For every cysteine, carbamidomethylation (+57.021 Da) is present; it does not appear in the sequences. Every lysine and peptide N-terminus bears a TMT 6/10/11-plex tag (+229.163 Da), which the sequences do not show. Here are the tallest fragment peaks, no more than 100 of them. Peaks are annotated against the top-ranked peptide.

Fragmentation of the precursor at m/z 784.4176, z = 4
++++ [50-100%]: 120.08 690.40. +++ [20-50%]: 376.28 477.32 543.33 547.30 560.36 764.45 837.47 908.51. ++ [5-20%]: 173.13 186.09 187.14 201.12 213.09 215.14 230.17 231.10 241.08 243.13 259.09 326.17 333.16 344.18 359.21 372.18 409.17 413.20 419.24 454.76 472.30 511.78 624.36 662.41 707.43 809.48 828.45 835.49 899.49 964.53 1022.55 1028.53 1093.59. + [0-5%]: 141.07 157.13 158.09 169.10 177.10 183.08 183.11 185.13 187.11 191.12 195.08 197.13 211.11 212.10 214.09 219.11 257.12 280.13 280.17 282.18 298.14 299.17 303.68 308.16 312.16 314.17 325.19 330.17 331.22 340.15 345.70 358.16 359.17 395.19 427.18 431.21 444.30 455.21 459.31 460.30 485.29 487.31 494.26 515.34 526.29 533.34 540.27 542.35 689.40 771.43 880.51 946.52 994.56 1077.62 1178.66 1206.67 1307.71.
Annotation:
b4: 690.40
immonium F: 120.08
b5: 837.47
b3: 543.33
y2: 477.32
b6: 908.51
y5-64: 764.45
y1: 376.28
y3-64: 560.36
y6-64: 835.49
b7: 1022.55
b8: 1093.59
y7-64: 964.53
internal-LE: 243.13
whole tag: 230.17
b2: 472.30
internal-AN: 186.09
internal-SI-28: 173.13
internal-EE: 259.09
y5: 828.45
y3: 624.36
b1: 359.21
internal-SI: 201.12
y4-64: 707.43
internal-TI: 215.14
internal-ET-18: 213.09
internal-IET-18: 326.17
a4: 662.41
y6: 899.49
y7: 1028.53
internal-TI-28: 187.14
internal-FAN: 333.16
internal-EE-18: 241.08
a5: 809.48
internal-ET: 231.10
internal-LEE: 372.18
internal-IET: 344.18
y2-18: 459.31
internal-SIE-18: 312.16
internal-AN-28: 158.09
internal-AF: 219.11
y8-64: 1077.62
y9-64: 1178.66
internal-SIE: 330.17
internal-ANA: 257.12
b9: 1206.67
y4: 771.43
internal-LA-28: 157.13
internal-SI-18: 183.11
y3-18^2: 303.68
internal-EEV-18: 340.15
internal-LA: 185.13
y2-17: 460.30
internal-SIET: 431.21
internal-NAL: 299.17
internal-EEV: 358.16
a3: 515.34
y10-64: 1307.71
internal-AF-28: 191.12
a7: 994.56
a1: 331.22
internal-ALE: 314.17
internal-VS-18: 169.10
a2: 444.30
internal-VS: 187.11
internal-TI-18: 197.13
a6: 880.51
Peptide: ELAFFANALEEVSIETIEAGFM(ox)TK
Match probability: 0.99
Mods: oxidation on M22
Molecular formula: C137[13C]8H226N28[15N]2O44S
Monoisotopic mass: 3133.6299 Da
Mass error: +3.6 ppm
Intensity explained: 84%
Bond coverage: 16 of 23
Protein: Isocitrate dehydrogenase [NADP] cytoplasmic (IDH1, O75874)
Protein positions: 351-374
Taxon: Homo sapiens
Neutral mass: 3133.641 Da

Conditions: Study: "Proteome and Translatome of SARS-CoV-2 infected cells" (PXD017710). Sampled organism(s): Homo sapiens. Experimental condition: run type: fraction series; material: cells; fraction: 5. Proteins were proteolysed with trypsin. The spectra come from Q Exactive HF, and fragmentation was by HCD.